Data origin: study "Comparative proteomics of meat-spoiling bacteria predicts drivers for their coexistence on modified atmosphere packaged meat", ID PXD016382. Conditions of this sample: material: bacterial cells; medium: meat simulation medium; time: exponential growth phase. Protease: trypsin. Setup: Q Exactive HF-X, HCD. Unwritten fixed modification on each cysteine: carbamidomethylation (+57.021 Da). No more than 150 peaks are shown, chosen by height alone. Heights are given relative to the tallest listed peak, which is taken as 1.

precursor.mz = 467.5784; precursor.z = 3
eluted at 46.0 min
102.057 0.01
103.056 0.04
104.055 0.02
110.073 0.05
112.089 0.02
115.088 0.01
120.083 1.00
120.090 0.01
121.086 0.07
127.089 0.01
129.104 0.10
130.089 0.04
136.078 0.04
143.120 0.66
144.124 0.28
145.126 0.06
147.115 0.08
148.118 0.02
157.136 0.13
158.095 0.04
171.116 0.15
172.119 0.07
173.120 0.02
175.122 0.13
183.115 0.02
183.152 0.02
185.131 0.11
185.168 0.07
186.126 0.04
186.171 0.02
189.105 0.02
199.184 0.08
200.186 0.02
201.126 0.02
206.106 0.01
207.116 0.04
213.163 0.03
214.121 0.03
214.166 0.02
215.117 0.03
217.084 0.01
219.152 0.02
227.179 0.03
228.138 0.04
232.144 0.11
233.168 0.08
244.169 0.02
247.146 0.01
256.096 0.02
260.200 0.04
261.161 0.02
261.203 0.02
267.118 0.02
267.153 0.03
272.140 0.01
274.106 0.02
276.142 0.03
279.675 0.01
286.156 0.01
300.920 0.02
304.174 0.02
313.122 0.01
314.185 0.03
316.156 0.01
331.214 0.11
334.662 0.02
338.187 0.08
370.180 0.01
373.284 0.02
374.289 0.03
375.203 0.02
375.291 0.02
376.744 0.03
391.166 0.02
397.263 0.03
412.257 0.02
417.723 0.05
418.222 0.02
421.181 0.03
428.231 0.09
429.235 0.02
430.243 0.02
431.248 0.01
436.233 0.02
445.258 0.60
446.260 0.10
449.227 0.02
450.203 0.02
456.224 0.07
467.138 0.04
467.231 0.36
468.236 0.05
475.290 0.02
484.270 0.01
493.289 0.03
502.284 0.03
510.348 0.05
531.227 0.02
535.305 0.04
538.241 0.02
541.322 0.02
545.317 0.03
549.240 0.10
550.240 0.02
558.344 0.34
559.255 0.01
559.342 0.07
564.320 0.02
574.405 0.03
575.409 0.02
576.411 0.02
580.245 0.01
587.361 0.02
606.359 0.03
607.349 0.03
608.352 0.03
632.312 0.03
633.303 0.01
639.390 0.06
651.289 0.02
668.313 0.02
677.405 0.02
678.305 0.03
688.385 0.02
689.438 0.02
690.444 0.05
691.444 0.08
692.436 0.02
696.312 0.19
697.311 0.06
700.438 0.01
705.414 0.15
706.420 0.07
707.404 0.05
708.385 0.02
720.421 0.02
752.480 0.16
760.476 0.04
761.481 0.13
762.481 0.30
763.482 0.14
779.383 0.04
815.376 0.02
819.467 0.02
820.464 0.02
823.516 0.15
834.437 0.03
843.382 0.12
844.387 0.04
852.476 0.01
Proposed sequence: M(+15.99)KDSAFFINVGR
Assignment confidence: 99%
Alternatives: -
PTMs: oxidation on M1
Chemical formula: C62H97N17O18S
Calculated monoisotopic mass: 1399.6918 Da
Mass error: +15.4 ppm
Bond coverage: 9 of 11
Observed mass: 1399.713 Da
Identified fragments:
175.122: y1 +R
232.144: y2 +G
331.214: y3 +V
445.258: y4 +N
558.344: y5 +I
279.675: y5++
705.414: y6 +F
276.142: b2 +M(+15.99)K
391.166: b3 +D
549.240: b5 +SA
696.312: b6 +F
843.382: b7 +F
158.095: y1-NH3
215.117: y2-NH3
314.185: y3-NH3
428.231: y4-NH3
541.322: y5-NH3
688.385: y6-NH3
531.227: b5-H2O
632.312: b6-CH4SO
678.305: b6-H2O
779.383: b7-CH4SO
668.313: a6
186.126: internal-NV-CO
214.121: internal-NV
228.138: internal-IN
233.168: internal-FI-CO
256.096: internal-DSA-H2O
261.161: internal-FI
274.106: internal-DSA
421.181: internal-DSAF
104.055: imm M
112.089: imm R-NH3
120.083: imm F
121.086: imm F 13C
429.235: y4-NH3 13C
446.260: y4 13C
550.240: b5 13C
559.342: y5 13C
697.311: b6 13C
706.420: y6 13C
844.387: b7 13C